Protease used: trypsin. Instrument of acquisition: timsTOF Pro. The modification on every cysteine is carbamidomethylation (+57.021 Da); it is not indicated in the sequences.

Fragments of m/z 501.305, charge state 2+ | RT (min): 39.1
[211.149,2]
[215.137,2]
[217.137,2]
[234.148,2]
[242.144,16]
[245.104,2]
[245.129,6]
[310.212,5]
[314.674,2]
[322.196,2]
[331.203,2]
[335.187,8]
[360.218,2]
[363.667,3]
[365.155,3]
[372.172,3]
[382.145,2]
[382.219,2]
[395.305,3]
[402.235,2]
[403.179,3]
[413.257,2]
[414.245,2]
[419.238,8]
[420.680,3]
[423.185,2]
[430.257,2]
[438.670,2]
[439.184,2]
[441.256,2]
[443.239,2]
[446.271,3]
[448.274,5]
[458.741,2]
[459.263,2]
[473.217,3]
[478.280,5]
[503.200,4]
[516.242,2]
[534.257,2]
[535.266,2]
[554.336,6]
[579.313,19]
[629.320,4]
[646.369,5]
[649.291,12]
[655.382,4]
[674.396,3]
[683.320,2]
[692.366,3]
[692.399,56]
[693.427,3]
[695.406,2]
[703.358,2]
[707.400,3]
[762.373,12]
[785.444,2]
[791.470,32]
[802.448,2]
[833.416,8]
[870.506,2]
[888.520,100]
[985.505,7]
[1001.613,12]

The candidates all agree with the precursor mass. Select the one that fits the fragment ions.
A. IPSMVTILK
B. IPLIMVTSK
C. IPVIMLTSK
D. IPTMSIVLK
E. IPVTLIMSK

Answer: C, IPVIMLTSK. Matched b and y ions per candidate: 2 for A, 4 for B, 9 for C, 3 for D and 5 for E.

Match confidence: near certain
Ions assigned: 215.14: int LT; 217.14: int IM-CO; 234.15: y2; 245.13: int IM; 310.21: b3; 335.19: y3; 448.27: y4; 459.26: int IMLT; 554.34: b5; 579.31: y5; 655.38: int PVIMLT; 674.40: y6-H2O; 692.40: y6; 791.47: y7; 870.51: y8-H2O; 888.52: y8